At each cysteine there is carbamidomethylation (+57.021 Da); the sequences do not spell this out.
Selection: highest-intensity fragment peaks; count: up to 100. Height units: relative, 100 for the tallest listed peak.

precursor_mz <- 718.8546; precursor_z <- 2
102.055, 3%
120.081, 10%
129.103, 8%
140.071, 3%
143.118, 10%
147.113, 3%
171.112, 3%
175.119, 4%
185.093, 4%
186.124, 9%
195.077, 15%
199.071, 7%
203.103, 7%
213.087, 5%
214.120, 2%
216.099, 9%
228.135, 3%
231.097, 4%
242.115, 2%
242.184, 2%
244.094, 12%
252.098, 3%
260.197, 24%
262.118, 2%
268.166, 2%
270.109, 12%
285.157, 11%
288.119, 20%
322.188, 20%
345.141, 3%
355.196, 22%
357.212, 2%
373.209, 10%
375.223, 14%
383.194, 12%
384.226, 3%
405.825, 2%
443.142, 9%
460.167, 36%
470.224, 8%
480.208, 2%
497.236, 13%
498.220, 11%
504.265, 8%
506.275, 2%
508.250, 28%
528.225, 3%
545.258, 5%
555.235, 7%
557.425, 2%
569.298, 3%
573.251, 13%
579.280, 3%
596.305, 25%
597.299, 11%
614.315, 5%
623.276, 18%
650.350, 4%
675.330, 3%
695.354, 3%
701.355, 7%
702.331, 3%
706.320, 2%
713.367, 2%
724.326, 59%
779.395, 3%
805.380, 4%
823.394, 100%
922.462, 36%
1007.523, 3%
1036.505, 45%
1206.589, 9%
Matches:
1. ETGLNVVTDGEFR (confidence 0.99)
Modifications: none; Elemental formula: C61H97N17O23; Share of listed intensity explained: 62%; Bonds covered: 10 of 12; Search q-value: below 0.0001; Precursor neutral mass: 1435.695 Da; Stretches of unproven order: E1-T2, G10-E11
What each peak is: y1+ 175.119, y2+ 322.188, y4+ 508.250, y5+ 623.276, y6+ 724.326, y7+ 823.394, y8+ 922.462, y9+ 1036.505, b2+ 231.097, b3+ 288.119, b6+ 614.315, y6-H2O+ 706.320, y7-H2O+ 805.380, b2-H2O+ 213.087, b3-H2O+ 270.109, b4-H2O+ 383.194, b5-H2O+ 497.236, b5-NH3+ 498.220, b6-H2O+ 596.305, a1+ 102.055, a2+ 203.103, int. GL-CO 143.118, int. GL 171.112, int. NV-CO 186.124, int. NV 214.120, int. LN 228.135, int. GLN 285.157, int. GLNV 384.226, imm(F) 120.081

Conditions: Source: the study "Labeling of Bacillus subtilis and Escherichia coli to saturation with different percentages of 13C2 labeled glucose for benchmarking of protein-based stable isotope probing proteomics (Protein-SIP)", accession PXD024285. Organisms in this study: Escherichia coli and Bacillus subtilis subsp. subtilis 6051-HGW. Benchmark for protein-based stable isotope probing: Escherichia coli and Bacillus subtilis pure cultures were grown to saturation labeling with glucose in which 0 to 10% was replaced by single-carbon labeled 13C2 glucose (eight levels, triplicate cultures). Proteomes were measured to test algorithms estimating 13C content of peptides. Sample details: strain: ATCC 6051; material: cells; medium: Bacillus minimal medium with glucose; treatment: glucose-2-13C labeling; dose: 0% 13C2 glucose (natural abundance). Enzymatic digestion was performed using trypsin. The spectra come from Q Exactive Plus, and fragmentation was by HCD.